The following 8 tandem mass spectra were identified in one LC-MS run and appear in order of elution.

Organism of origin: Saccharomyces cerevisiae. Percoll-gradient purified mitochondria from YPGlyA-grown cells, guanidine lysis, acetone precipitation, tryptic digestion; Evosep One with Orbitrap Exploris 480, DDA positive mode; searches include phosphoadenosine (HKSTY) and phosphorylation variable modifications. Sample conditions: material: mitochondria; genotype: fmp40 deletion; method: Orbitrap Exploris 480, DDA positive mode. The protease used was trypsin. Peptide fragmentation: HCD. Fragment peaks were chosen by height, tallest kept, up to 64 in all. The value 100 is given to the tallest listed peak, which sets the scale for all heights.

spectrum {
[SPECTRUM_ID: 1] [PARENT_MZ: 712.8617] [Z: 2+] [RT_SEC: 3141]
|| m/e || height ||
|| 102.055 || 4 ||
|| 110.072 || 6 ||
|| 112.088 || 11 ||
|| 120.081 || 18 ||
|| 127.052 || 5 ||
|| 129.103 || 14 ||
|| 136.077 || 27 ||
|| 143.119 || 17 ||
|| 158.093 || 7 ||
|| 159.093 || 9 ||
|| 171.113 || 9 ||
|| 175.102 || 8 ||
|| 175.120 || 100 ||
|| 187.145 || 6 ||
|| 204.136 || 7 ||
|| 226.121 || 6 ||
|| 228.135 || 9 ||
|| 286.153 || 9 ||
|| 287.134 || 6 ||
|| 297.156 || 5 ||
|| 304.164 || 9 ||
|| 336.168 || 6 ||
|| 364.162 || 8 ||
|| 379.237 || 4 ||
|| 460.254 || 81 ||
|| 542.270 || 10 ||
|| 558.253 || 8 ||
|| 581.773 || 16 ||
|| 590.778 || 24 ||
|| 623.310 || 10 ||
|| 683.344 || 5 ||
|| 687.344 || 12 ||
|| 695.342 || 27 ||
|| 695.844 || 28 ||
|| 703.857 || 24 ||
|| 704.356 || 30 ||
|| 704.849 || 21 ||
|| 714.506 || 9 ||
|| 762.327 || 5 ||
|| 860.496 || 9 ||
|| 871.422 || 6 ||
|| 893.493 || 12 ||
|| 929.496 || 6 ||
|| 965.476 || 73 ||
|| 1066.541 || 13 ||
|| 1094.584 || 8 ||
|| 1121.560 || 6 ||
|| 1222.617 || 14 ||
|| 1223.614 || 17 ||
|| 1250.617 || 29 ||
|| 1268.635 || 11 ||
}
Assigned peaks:
102.055	imm. E
112.088	imm. R-NH3
136.077	imm. Y
143.119	a2
158.093	y1-NH3
171.113	b2
175.120	y1
228.135	b3
286.153	y2-H2O
287.134	y2-NH3
304.164	y2
460.254	y4
542.270	y9++
590.778	y10-NH3++
703.857	precursor-H2O++
704.356	precursor-NH3++
965.476	b9
1066.541	y9-NH3
1121.560	b11
1222.617	a12
1223.614	a12 iso1
1250.617	b12
Proposed sequence: GLGNPLLYDGVER plus a sodium ion in place of a proton (+21.982 Da), site not determined (0.90)
Measured neutral mass: 1423.709 Da

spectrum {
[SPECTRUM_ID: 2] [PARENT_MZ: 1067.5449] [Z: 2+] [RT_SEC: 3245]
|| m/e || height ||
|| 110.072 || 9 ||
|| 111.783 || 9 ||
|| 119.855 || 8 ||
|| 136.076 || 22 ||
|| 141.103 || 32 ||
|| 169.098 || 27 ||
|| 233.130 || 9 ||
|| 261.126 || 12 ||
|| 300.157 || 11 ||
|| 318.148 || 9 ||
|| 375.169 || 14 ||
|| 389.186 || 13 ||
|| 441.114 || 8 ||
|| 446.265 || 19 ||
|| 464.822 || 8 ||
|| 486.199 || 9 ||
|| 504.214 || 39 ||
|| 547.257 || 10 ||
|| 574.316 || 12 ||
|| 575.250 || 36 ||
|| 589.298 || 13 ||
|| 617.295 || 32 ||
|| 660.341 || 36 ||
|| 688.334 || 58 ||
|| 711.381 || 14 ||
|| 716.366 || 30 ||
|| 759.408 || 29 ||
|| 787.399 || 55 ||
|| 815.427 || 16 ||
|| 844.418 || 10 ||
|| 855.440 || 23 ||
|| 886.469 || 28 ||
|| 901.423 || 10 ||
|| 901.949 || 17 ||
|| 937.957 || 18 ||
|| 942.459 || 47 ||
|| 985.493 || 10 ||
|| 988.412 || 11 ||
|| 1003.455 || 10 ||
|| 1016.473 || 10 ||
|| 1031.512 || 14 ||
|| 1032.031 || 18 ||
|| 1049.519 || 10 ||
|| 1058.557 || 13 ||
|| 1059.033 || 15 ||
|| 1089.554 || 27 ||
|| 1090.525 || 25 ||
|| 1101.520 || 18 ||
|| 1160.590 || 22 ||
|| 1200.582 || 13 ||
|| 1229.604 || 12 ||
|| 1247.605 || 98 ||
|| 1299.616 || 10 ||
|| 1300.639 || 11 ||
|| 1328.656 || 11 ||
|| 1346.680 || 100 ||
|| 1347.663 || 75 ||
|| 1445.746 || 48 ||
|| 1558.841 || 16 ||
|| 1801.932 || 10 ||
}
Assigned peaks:
110.072	imm. H
136.076	imm. Y
141.103	a2
169.098	b2
233.130	int PY-CO
261.126	int PY
300.157	int GEL
318.148	int PYG
375.169	int PYGG
389.186	b4
446.265	y4
504.214	int PYGGE
547.257	a6
574.316	y5
575.250	b6
617.295	int PYGGEL
660.341	a7
688.334	b7
711.381	y6
759.408	a8
787.399	b8
844.418	b17++
855.440	y8
886.469	b9
942.459	y9
985.493	b20-NH3++
1031.512	y20++
1089.554	y10
1160.590	y11
1229.604	y12-H2O
1247.605	y12
1328.656	y13-H2O
1346.680	y13
1445.746	y14
1558.841	y15
1801.932	y18
Proposed sequence: APYGGELVVSAFSGSHQDAIK via the M+1 peak (0.99)
PTMs: none
Intensity explained: 71%
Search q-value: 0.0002
Measured neutral mass: 2133.075 Da (M+1 peak)

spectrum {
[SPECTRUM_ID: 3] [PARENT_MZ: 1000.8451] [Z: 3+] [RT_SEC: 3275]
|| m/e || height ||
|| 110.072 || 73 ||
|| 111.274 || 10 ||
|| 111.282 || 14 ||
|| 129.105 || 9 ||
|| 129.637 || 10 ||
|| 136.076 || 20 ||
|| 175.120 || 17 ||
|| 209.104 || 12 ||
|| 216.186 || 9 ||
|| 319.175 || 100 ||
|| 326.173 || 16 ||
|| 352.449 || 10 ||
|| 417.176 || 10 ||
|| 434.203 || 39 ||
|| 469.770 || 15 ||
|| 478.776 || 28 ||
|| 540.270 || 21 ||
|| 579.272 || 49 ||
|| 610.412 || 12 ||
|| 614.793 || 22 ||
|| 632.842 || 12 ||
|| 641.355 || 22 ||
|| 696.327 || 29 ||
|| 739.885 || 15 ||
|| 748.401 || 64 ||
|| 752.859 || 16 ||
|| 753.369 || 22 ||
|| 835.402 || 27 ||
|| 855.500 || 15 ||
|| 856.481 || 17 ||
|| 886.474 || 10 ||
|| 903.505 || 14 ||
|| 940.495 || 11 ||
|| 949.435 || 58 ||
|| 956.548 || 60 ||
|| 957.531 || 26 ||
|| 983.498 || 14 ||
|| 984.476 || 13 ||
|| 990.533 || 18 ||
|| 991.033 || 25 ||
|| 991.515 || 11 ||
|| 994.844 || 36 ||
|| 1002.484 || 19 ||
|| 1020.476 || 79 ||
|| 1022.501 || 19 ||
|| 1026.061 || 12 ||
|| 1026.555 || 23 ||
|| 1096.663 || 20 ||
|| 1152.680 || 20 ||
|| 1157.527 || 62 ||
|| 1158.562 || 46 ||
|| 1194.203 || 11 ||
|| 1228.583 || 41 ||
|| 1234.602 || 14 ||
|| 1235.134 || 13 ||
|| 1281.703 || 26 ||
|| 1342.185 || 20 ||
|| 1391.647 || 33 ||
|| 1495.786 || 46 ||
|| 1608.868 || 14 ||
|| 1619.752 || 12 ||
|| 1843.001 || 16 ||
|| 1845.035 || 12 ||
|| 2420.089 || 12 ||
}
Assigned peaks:
110.072	imm. H
136.076	imm. Y
175.120	y1
209.104	int AH
319.175	y3
326.173	int PVE
417.176	y4-NH3
434.203	y4
469.770	b9-H2O++
478.776	b9++
540.270	int PVEVD
579.272	y11++
610.412	b6
614.793	y12++
632.842	b12-NH3++
641.355	b12++
696.327	y13++
739.885	b14-NH3++
748.401	b14++
752.859	y14++
835.402	y8
855.500	b8
886.474	b16++
949.435	y9
956.548	b9
990.533	b18++
991.033	b18++ iso1
994.844	precursor-NH3+++
1002.484	y10-H2O
1020.476	y10
1022.501	y19++
1026.061	b19++
1026.555	b19++ iso1
1152.680	b11
1157.527	y11
1228.583	y12
1281.703	b12
1391.647	y13
1495.786	b14
1608.868	b15
1619.752	y15
1843.001	b17
Proposed sequence: RLGVIAMNTPVEVDIYAHANSTNVN[Deamidated]GSR via the M+1 peak (0.90)
PTMs: deamidation on N25
Intensity explained: 79%
Measured neutral mass: 2999.513 Da (M+1 peak)

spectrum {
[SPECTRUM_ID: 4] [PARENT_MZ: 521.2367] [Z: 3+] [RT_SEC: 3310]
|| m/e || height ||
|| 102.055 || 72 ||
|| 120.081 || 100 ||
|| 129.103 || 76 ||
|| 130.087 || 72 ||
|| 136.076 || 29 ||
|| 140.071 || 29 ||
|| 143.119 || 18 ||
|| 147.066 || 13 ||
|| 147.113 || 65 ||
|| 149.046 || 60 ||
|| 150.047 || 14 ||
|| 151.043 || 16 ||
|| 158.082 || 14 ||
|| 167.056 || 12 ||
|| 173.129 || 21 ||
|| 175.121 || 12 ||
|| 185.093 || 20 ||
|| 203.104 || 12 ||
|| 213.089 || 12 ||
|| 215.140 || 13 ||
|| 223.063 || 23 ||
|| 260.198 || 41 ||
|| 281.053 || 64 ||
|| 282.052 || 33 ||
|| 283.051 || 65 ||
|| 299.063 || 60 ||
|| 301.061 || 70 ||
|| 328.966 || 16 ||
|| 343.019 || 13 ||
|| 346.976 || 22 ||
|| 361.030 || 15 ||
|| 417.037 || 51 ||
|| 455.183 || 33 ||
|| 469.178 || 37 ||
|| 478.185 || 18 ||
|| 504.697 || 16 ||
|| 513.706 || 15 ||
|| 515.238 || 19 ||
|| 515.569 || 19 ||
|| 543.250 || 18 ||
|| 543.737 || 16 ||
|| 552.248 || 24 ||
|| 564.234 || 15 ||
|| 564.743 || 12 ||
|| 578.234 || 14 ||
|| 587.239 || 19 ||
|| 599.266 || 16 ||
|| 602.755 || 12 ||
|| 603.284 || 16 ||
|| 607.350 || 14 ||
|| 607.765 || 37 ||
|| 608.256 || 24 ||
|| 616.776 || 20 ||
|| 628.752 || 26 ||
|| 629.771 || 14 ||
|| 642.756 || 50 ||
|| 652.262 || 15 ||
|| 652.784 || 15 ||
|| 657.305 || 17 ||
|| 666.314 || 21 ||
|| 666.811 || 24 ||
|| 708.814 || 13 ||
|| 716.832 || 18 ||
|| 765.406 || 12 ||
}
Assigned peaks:
102.055	a1
120.081	imm. F
129.103	y1-H2O
130.087	y1-NH3
147.113	y1
203.104	a2
213.089	b2-H2O
260.198	y2
515.238	precursor-H2O+++
515.569	precursor-NH3+++
543.250	y9-H2O++
543.737	y9-NH3++
552.248	y9++
607.350	y5
607.765	y10-H2O++
608.256	y10-NH3++
616.776	y10++
657.305	y11-H2O++
666.314	y11++
666.811	y11++ iso1
716.832	y12++
Proposed sequence: ETVELESEAFELK, carrying a calcium ion in place of two protons (+37.947 Da) at an undetermined site (0.90)
Measured neutral mass: 1560.688 Da

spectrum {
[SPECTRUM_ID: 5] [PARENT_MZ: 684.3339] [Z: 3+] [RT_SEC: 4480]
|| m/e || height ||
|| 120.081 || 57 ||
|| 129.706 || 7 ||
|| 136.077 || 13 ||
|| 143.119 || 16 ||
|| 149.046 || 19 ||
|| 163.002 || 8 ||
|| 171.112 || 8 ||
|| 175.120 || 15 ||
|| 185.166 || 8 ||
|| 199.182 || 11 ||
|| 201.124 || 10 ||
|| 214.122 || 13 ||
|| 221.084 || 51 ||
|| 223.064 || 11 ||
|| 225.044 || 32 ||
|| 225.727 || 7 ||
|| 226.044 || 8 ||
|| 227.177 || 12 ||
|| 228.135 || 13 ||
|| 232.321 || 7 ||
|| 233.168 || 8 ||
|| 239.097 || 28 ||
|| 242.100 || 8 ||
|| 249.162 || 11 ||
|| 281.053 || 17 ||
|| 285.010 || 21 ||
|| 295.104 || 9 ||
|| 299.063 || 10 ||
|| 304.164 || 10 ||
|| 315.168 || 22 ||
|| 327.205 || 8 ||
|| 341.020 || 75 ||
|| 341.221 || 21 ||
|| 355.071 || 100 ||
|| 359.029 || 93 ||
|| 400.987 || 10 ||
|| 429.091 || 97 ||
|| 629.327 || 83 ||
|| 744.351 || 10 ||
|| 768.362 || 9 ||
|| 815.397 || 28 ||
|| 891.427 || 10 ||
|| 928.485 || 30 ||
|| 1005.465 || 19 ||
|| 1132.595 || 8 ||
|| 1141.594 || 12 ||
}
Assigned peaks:
120.081	imm. F
143.119	a2
171.112	b2
175.120	y1
228.135	b3
304.164	y2
315.168	y5++
629.327	y5
744.351	y6
768.362	b9-H2O
891.427	y7
1005.465	y8
Proposed sequence: VAGGSGLDEFINFDPEVER (0.90)
PTMs: none
Intensity explained: 25%
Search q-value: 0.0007
Measured neutral mass: 2049.980 Da
Specificity: one end was not made by the enzyme

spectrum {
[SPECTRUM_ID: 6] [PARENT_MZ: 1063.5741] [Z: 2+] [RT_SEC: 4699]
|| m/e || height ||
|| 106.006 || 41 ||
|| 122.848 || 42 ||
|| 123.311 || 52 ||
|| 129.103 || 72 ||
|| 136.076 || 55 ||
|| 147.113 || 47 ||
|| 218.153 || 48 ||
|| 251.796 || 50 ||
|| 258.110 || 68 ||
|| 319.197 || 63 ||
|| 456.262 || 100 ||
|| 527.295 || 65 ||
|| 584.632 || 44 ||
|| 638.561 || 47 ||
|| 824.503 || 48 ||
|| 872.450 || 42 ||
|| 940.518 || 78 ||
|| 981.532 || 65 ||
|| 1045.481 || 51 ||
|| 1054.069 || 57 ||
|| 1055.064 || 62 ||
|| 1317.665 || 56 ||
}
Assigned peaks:
129.103	y1-H2O
136.076	imm. Y
147.113	y1
218.153	y2
319.197	y3
456.262	b4
940.518	b8
1054.069	precursor-H2O++
1317.665	b11
Proposed sequence: RAIDLNKEVYDFLASATAK via the M+1 peak (0.90)
PTMs: none
Intensity explained: 46%
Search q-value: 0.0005
Measured neutral mass: 2125.134 Da (M+1 peak)

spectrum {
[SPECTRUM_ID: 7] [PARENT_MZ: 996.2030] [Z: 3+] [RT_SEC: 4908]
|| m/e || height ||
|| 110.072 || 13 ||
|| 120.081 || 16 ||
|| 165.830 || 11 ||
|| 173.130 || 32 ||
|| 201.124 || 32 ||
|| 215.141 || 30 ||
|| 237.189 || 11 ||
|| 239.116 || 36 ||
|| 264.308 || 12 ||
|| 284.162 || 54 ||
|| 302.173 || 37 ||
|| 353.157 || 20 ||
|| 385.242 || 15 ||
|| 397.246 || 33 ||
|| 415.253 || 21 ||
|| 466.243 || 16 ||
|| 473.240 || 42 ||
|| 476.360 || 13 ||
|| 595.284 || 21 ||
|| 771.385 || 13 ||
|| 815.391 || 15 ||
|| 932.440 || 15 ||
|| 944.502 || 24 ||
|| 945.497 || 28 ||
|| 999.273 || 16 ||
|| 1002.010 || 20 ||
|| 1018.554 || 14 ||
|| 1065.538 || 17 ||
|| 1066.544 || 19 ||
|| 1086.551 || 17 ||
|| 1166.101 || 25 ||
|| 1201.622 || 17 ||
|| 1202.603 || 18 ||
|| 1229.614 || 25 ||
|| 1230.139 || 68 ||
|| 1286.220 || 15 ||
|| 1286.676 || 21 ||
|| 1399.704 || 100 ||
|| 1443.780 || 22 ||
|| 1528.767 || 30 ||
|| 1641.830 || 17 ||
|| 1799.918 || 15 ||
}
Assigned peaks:
110.072	imm. H
173.130	a2
201.124	b2
215.141	int IT
284.162	b3-H2O
302.173	b3
397.246	b4-H2O
415.253	b4
473.240	y4
815.391	y7
944.502	y16++
1002.010	y17++
1065.538	y9
1066.544	y9 iso1
1166.101	y21++
1201.622	y22++
1202.603	y10
1230.139	y23++
1286.676	y24++
Proposed sequence: SITLLGAGTGIN[Deamidated]PLYQLAHHIVENPNDK (0.85)
PTMs: deamidation on N12
Intensity explained: 52%
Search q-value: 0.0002
Measured neutral mass: 2985.587 Da

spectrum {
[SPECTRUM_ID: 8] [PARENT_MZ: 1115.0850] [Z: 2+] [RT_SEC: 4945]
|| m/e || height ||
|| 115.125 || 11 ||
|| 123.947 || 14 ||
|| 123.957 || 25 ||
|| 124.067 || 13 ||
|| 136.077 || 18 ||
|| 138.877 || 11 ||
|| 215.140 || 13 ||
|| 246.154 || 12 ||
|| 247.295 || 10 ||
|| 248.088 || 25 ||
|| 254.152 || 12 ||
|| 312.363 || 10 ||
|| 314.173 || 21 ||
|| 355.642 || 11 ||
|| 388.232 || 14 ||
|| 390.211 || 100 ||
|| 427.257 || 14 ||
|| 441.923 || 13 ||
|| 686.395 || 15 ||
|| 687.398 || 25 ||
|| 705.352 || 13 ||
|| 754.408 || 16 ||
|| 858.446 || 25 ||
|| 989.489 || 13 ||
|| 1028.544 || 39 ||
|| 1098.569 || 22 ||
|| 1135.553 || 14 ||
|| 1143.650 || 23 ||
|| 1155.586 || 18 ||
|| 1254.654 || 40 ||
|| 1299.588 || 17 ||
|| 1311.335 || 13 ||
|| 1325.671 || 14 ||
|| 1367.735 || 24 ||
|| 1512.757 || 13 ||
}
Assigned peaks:
248.088	y2
314.173	b3
427.257	b4
754.408	b14-H2O++
1155.586	b10
1254.654	b11
1367.735	b12
Proposed sequence: LAELIEQDKDVIASIETLDN (0.90)
PTMs: none
Intensity explained: 23%
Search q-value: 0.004
Measured neutral mass: 2228.155 Da
Specificity: one end was not made by the enzyme